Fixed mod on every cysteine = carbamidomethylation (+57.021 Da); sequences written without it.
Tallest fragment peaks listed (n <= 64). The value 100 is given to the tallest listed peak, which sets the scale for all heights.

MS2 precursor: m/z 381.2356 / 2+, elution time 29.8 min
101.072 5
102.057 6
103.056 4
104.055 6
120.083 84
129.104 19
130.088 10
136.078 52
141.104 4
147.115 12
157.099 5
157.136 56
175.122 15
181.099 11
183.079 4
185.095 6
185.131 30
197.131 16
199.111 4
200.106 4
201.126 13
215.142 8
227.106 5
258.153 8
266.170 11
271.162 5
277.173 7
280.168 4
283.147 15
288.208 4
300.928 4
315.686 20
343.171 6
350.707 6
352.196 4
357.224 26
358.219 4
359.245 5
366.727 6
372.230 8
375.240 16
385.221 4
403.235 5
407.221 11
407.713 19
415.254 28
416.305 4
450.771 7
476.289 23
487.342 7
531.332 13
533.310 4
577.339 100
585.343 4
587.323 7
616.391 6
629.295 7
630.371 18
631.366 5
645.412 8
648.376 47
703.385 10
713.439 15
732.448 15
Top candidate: LATTSIR
Confidence: 0.98
Other contenders: n/a
Modified residues: none | Formula: C32H60N10O11 | Precursor error: +16.2 ppm | Backbone bonds with an ion: 6 of 6 | From protein: MerR family transcriptional regulator (RAK27_08465, A0AAW9K3A0)
What each peak is:
157.136  a2
175.122  y1
185.131  b2
280.168  y5-H2O^2
288.208  y2
315.686  y6-H2O^2
372.230  p-H2O^2
375.240  y3
476.289  y4
577.339  y5
630.371  y6-H2O
648.376  y6

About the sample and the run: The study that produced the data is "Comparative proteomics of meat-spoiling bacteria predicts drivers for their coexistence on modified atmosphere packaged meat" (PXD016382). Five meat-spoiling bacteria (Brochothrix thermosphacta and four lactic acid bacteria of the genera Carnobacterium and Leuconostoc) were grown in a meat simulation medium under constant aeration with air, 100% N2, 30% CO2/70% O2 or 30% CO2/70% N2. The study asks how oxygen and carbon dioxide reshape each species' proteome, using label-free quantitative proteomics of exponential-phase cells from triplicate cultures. Sample details: material: bacterial cells; medium: meat simulation medium; time: exponential growth phase. Protease for the digest: trypsin. The instrument in this experiment was Q Exactive HF-X; ions were fragmented by HCD.